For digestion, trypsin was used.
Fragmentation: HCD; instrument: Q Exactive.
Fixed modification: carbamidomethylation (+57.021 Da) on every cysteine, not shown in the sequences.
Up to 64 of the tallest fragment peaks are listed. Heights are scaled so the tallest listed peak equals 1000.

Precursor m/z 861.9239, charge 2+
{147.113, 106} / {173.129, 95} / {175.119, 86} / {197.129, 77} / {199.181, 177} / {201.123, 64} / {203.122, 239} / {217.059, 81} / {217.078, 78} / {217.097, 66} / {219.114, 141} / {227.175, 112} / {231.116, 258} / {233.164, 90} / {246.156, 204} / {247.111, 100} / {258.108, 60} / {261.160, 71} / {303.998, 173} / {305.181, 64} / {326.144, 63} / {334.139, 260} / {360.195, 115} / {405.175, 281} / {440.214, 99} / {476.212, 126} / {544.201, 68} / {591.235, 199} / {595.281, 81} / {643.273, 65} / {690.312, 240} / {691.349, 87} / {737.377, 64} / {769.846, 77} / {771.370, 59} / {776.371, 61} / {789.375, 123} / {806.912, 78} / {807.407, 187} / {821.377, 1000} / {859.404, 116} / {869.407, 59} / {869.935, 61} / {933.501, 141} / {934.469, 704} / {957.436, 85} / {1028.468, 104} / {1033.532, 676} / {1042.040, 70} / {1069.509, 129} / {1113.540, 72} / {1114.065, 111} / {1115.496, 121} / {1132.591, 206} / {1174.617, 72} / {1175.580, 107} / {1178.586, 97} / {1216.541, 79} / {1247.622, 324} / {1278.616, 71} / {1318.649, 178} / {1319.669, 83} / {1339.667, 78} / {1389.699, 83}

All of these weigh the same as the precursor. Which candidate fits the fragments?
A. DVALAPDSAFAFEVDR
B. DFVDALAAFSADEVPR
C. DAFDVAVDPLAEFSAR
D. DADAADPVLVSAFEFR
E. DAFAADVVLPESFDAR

Which one? E, DAFAADVVLPESFDAR. Ion matches (b and y): 1 for A, 1 for B, 4 for C, 1 for D and 16 for E.

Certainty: confident
Explained peaks: 175.119 -> y1 | 219.114 -> AF internal | 246.156 -> y2 | 258.108 -> AAD internal | 334.139 -> b3 | 405.175 -> b4 | 476.212 -> b5 | 591.235 -> b6 | 595.281 -> y5 | 690.312 -> b7 | 771.370 -> b8-H2O | 789.375 -> b8 | 821.377 -> y7 | 934.469 -> y8 | 1033.532 -> y9 | 1132.591 -> y10 | 1247.622 -> y11 | 1318.649 -> y12 | 1389.699 -> y13